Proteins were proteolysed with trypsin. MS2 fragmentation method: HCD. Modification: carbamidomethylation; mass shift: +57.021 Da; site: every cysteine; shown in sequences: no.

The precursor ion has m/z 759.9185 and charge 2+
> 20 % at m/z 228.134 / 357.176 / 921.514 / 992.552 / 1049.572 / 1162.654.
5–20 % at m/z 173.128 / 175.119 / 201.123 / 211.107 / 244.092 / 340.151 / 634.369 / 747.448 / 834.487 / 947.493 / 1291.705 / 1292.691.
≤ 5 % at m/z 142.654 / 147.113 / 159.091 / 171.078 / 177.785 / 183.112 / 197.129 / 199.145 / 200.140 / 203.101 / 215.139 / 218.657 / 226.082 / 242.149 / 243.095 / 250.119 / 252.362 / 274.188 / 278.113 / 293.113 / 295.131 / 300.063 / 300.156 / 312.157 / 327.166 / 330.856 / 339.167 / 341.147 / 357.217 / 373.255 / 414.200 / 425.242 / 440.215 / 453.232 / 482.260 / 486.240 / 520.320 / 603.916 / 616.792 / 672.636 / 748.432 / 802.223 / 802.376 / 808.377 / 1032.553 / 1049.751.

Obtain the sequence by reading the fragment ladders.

The precursor at m/z 759.9185 with charge 2+ has a neutral mass of 1517.822 Da.

The y series is read from the C-terminus and starts from water plus a proton (19.018):
y1 175.119: +156.101 = R
y2 274.188: +99.069 = V
y3 373.255: +99.067 = V
y4 520.320: +147.065 = F
y5 634.369: +114.049 = N
y6 747.448: +113.079 = L/I
y7 834.487: +87.039 = S
y8 921.514: +87.027 = S
y9 992.552: +71.038 = A
y10 1049.572: +57.020 = G
y11 1162.654: +113.082 = L/I
y12 1291.705: +129.051 = E
Mass difference, last y ion to MH+: 227.12 = possibly A + R, or L/I + N, or Q + V

b series (read from the N-terminus; start 1.007, a proton):
b2 228.134: +227.127 = possibly A + R, or L/I + N, or Q + V
b3 357.176: +129.042 = E

What the steps support is <gap 227.127>ELGASSLNFVVR; they leave the rest open. L stands for leucine or isoleucine, which have the same mass.

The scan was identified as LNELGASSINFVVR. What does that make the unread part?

227.127 Da is LN, whose residues add up to 227.127.
Its calculated mass is 1517.820 Da, and the precursor gives 1517.822.

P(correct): 0.99
Annotation:
1049.57  y10
357.18  b3
921.51  y8
228.13  b2
1162.65  y11
992.55  y9
834.49  y7
244.09  internal-NE
201.12  internal-SI
1291.71  y12
173.13  internal-SI-CO
340.15  b3-NH3
634.37  y5
211.11  b2-NH3
175.12  y1
747.45  y6
183.11  internal-SI-H2O
339.17  b3-H2O
274.19  y2
373.26  y3
414.20  internal-NELG
1032.55  y10-NH3
226.08  internal-NE-H2O
520.32  y4
300.16  internal-ELG
199.15  internal-VV
242.15  internal-LGA
453.23  b4-NH3
200.14  a2